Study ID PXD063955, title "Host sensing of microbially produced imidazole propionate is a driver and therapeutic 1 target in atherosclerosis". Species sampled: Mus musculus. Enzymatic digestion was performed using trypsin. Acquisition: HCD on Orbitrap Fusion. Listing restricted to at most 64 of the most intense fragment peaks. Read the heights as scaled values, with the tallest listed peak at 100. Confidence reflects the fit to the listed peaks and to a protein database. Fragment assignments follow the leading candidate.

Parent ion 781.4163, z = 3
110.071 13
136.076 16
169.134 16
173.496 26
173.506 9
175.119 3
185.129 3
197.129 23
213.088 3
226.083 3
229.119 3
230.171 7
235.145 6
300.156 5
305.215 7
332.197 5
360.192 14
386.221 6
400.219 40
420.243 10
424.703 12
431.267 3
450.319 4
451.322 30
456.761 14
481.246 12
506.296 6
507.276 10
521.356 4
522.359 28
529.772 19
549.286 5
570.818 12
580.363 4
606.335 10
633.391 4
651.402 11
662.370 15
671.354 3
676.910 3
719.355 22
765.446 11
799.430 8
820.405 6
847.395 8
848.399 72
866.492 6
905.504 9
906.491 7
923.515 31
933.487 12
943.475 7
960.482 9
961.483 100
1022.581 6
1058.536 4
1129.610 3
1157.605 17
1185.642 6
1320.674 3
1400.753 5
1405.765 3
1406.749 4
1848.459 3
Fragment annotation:
- y1 +K[+304.2071], 451.32
- y2 +A, 522.36
- y3 +E, 651.40
- y4 +N, 765.45
- y5 +T, 866.49
- y6 +G, 923.52
- y7 +V, 1022.58
- y8 +Y, 1185.64
- b1 +[+304.2071]-D, 420.24
- b2 +S, 507.28
- b4 +PD, 719.36
- b5 +E, 848.40
- b6 +L, 961.48
- b7 +P, 1058.54
- b8 +V, 1157.61
- b9 +Y, 1320.67
- y3-H2O, 633.39
- y6-H2O, 905.50
- y6-NH3, 906.49
- b6-H2O, 943.48
- a5, 820.41
- a6, 933.49
- a8, 1129.61
- internal-PV-CO, 169.13
- internal-PV, 197.13
- internal-PD, 213.09
- internal-PVY, 360.19
- Imm-Y, 136.08
- intact tag, 305.22
Likeliest peptide: [+304.2071]-DSPDELPVYVGTNEAK[+304.2071] [confident]
Formula: C91[13C]14H166N20[15N]4O35; Calculated monoisotopic mass: 2341.2299 Da; Error: -1.2 ppm; Backbone bonds with an ion: 14 of 15; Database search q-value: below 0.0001; Source protein: Histone PARylation factor 1 (Hpf1, Q8CFE2)